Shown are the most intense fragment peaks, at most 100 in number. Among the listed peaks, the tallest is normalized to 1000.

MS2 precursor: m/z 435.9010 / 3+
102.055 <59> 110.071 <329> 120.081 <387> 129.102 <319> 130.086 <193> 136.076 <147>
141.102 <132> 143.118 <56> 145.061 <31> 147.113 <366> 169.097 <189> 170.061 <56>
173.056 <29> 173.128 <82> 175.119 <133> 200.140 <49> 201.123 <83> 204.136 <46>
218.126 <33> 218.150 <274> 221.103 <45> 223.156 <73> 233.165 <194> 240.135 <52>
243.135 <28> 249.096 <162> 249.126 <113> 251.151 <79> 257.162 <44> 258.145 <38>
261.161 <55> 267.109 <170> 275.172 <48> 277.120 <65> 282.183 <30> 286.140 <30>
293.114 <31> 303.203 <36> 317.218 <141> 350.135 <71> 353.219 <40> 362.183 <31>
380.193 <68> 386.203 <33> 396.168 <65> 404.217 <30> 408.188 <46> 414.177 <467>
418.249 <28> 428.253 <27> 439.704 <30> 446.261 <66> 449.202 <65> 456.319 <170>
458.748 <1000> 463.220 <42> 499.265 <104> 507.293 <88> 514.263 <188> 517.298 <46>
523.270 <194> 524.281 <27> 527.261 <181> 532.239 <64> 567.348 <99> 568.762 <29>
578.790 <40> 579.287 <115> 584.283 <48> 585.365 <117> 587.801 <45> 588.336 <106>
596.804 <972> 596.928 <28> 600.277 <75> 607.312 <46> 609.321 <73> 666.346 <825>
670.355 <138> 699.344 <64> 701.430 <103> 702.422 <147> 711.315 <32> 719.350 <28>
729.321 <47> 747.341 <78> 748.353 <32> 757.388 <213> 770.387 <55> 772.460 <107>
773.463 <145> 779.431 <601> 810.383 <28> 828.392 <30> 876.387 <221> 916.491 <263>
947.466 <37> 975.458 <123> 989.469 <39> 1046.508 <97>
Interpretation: IFEHLGYEVAK
Posterior probability: 99%
Calculated monoisotopic mass: 1304.6765 Da; Precursor error: +3.6 ppm; Matched intensity: 68%; Cleavages seen: 10 of 10; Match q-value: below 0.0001; Neutral mass: 1304.681 Da
Peak annotations: y8^2 at 458.748 | y10^2 at 596.804 | y6 at 666.346 | y7 at 779.431 | int. FEH at 414.177 | imm(F) at 120.081 | y1 at 147.113 | imm(H) at 110.071 | y1-H2O at 129.102 | y2 at 218.150 | y8 at 916.491 | y9^2 at 523.270 | a2 at 233.165 | y1-NH3 at 130.086 | y9-H2O^2 at 514.263 | b4 at 527.261 | int. EH at 267.109 | int. EH-H2O at 249.096 | imm(Y) at 136.076 | y3 at 317.218 | int. FE-CO at 249.126 | a4 at 499.265 | y2-NH3 at 201.123 | int. HL at 251.151 | y5 at 609.321 | int. HL-CO at 223.156 | int. GYE at 350.135 | int. EHL at 380.193 | y4 at 446.261 | int. GYEV at 449.202 | int. FEH-H2O at 396.168 | int. FE at 277.120 | imm(E) at 102.055 | b2 at 261.161 | y2-H2O at 200.140 | y10-H2O^2 at 587.801 | int. LGYE at 463.220 | b8 at 989.469 | int. YE at 293.114 | int. EHL-H2O at 362.183 | y4-H2O at 428.253

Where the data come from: Organisms in this study: Cellulophaga lytica and Pseudosulfitobacter pseudonitzschiae. Recorded for this sample: material: cells from agar colonies; medium: RMAR agar (1.2% agar). Digestion enzyme: trypsin. Spectra were recorded on Orbitrap Exploris 480 using HCD fragmentation.